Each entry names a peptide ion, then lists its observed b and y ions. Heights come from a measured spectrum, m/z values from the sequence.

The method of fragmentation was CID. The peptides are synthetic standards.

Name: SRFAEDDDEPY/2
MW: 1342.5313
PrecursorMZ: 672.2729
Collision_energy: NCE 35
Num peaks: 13
279.134 460 y2
408.177 10 y3
462.246 30 b4
533.210 10 b9²⁺
581.736 200 b10²⁺
591.289 70 b5
706.315 30 b6
753.257 30 y6
821.342 30 b7
882.300 20 y7
936.369 80 b8
1065.412 999 b9
1100.406 20 y9

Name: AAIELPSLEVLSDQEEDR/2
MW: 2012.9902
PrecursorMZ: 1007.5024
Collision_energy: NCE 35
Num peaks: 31
385.208 50 b4
419.188 10 y3
498.292 100 b5
548.231 20 y4
595.345 10 b6
676.290 50 y5
682.377 30 b7
758.860 90 y13²⁺
791.317 160 y6
795.461 70 b8
815.402 110 y14²⁺
878.349 440 y7
879.923 50 y15²⁺
924.504 90 b9
936.465 50 y16²⁺
991.433 220 y8
1023.572 130 b10
1090.501 160 y9
1136.656 220 b11
1219.544 230 y10
1223.688 70 b12
1332.628 40 y11
1338.715 30 b13
1419.660 40 y12
1466.774 30 b14
1516.713 999 y13
1595.816 20 b15
1629.797 70 y14
1724.859 20 b16
1758.839 20 y15
1839.886 20 b17

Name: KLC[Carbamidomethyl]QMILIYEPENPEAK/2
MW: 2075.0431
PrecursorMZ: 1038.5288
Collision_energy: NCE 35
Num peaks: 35
402.217 30 b3
444.245 170 y4
530.276 30 b4
538.748 20 y9²⁺
558.288 120 y5
595.290 10 y10²⁺
651.832 10 y11²⁺
661.316 60 b5
687.331 20 y6
695.367 10 b11²⁺
759.888 70 b12²⁺
774.400 270 b6
784.384 879 y7
816.910 20 b13²⁺
865.436 10 b14²⁺
887.484 370 b7
913.426 390 y8
917.939 40 y15²⁺
929.958 20 b15²⁺
965.476 70 b16²⁺
974.481 150 y16²⁺
1000.568 779 b8
1076.490 999 y9
1163.632 330 b9
1189.573 470 y10
1292.674 569 b10
1302.658 539 y11
1415.742 190 y12
1518.770 120 b12
1546.782 70 y13
1632.812 160 b13
1674.841 40 y14
1834.871 40 y15
1858.908 60 b15
1947.955 10 y16

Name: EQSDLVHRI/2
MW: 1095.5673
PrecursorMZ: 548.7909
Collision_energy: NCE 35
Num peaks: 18
258.108 80 b2
288.203 350 y2
319.211 30 y5²⁺
345.140 20 b3
376.724 40 y6²⁺
405.193 30 b7²⁺
420.240 150 y7²⁺
425.262 849 y3
460.167 70 b4
483.244 999 b8²⁺
484.270 240 y8²⁺
524.330 450 y4
573.251 50 b5
637.414 290 y5
672.320 80 b6
752.441 120 y6
809.379 120 b7
839.473 420 y7

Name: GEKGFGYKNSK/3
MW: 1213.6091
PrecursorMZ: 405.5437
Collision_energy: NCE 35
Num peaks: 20
187.071 109 b2
238.645 18 y4²⁺
315.166 18 b3
320.177 91 y5²⁺
348.188 327 y3
370.174 18 b7²⁺
422.222 18 y7²⁺
450.732 999 y8²⁺
476.283 218 y4
491.243 109 b9²⁺
514.780 909 y9²⁺
519.256 55 b5
534.759 182 b10²⁺
576.278 127 b6
579.301 18 y10²⁺
639.346 36 y5
696.367 55 y6
739.341 55 b7
867.436 18 b8
900.457 73 y8

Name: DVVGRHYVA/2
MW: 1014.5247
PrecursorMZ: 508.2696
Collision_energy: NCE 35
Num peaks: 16
189.123 20 y2
215.103 70 b2
314.171 10 b3
332.680 50 b6²⁺
352.187 40 y3
401.222 300 y7²⁺
414.212 729 b7²⁺
450.756 150 y8²⁺
463.746 999 b8²⁺
489.246 30 y4
527.294 30 b5
645.347 20 y5
664.353 180 b6
702.368 200 y6
801.437 130 y7
827.416 110 b7

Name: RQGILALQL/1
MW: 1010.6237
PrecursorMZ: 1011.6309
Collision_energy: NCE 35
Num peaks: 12
285.167 20 b2
342.188 30 b3
373.245 20 y3
444.282 10 y4
455.272 80 b4
557.366 20 y5
568.357 110 b5
639.394 170 b6
670.450 10 y6
752.478 370 b7
855.530 50 y8
880.536 999 b8

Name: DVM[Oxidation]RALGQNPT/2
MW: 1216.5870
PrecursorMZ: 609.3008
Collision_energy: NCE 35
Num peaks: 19
217.118 317 y2
331.161 435 y3
362.138 24 b3
459.220 47 y4
501.245 129 b9²⁺
502.253 82 y9²⁺
516.241 482 y5
518.239 47 b4
549.772 212 b10²⁺
551.787 24 y10²⁺
589.276 153 b5
629.325 129 y6
700.362 35 y7
702.360 928 b6
759.382 106 b7
856.464 47 y8
887.440 999 b8
1001.483 835 b9
1003.499 35 y9

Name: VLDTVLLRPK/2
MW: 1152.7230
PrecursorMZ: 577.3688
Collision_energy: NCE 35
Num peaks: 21
213.160 100 b2
244.166 210 y2
313.721 20 y5²⁺
328.187 120 b3
400.267 320 y3
413.779 160 y7²⁺
429.234 160 b4
455.790 30 b8²⁺
471.293 410 y8²⁺
504.316 50 b9²⁺
513.351 500 y4
528.303 450 b5
626.435 999 y5
641.387 110 b6
725.503 290 y6
754.471 40 b7
826.551 210 y7
910.572 549 b8
941.578 450 y8
1007.625 30 b9
1054.662 20 y9

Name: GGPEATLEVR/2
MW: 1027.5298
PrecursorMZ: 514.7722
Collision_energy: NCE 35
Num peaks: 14
175.119 60 y1
212.103 20 b3
274.187 190 y2
341.146 80 b4
403.230 220 y3
412.183 230 b5
457.751 999 y8²⁺
486.261 30 y9²⁺
617.362 509 y5
626.314 100 b7
688.399 270 y6
755.357 80 b8
817.441 40 y7
854.425 80 b9

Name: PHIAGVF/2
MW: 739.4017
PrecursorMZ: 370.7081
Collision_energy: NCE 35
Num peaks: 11
166.086 599 y1
235.119 60 b2
265.155 20 y2
288.169 30 b6²⁺
322.176 50 y3
348.203 140 b3
393.213 70 y4
419.240 80 b4
476.262 40 b5
506.297 20 y5
575.330 999 b6